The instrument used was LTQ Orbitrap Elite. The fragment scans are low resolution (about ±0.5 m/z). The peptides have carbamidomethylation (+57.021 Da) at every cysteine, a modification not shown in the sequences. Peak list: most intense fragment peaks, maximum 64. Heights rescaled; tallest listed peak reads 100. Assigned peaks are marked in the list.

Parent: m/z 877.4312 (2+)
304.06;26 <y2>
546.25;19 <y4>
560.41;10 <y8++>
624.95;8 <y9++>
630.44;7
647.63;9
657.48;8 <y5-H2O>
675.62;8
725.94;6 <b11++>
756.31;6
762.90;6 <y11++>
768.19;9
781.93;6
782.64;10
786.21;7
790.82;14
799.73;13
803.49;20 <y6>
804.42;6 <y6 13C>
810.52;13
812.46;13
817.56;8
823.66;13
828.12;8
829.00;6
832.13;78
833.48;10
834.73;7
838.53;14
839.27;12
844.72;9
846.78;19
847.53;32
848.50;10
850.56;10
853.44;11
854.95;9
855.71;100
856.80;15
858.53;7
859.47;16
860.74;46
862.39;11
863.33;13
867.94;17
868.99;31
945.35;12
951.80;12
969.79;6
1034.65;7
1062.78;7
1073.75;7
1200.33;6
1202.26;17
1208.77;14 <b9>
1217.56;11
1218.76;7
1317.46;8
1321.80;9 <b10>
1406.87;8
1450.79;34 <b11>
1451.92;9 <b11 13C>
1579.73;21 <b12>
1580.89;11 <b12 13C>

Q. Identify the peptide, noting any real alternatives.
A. TKFEECRKEIEER 0.99

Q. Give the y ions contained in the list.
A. y2, y4, y6, y8, y9 and y11.

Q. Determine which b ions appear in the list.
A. b9, b10, b11 and b12.